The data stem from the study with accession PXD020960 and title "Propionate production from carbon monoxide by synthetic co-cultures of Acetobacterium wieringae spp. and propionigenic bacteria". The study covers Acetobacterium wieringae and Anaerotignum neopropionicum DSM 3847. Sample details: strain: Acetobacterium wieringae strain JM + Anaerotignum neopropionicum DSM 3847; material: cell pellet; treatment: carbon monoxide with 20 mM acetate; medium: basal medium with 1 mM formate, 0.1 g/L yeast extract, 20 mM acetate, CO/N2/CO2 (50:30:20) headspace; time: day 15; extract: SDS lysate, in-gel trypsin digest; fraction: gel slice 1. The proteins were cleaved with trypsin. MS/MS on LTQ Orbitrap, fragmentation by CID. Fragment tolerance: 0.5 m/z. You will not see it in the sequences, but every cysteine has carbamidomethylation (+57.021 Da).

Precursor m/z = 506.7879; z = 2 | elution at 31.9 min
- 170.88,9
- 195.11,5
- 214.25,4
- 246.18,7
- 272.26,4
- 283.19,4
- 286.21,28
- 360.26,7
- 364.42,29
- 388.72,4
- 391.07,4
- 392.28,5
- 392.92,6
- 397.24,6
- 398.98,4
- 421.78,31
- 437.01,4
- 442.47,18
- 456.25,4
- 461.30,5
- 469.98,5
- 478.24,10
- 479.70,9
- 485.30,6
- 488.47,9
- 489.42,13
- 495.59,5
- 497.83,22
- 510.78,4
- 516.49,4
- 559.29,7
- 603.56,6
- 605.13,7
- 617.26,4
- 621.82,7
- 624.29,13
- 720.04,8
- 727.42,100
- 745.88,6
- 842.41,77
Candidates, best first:
1. GLDPAGILEK [99%]
Mods: none
Formula: C45H77N11O15
Calculated monoisotopic mass: 1011.5601 Da
Precursor mass error: +1.2 ppm
Share of listed intensity explained: 65%
Bonds covered: 5 of 9
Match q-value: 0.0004
Residues whose order the peaks leave open: P4-A5, G6-I7, L8-K10
Ions assigned: 170.88 (b2) | 286.21 (b3) | 364.42 (y7^2) | 421.78 (y8^2) | 478.24 (y9^2) | 485.30 (y4-17) | 497.83 (prec-18^2) | 559.29 (y5) | 624.29 (b7) | 727.42 (y7) | 842.41 (y8)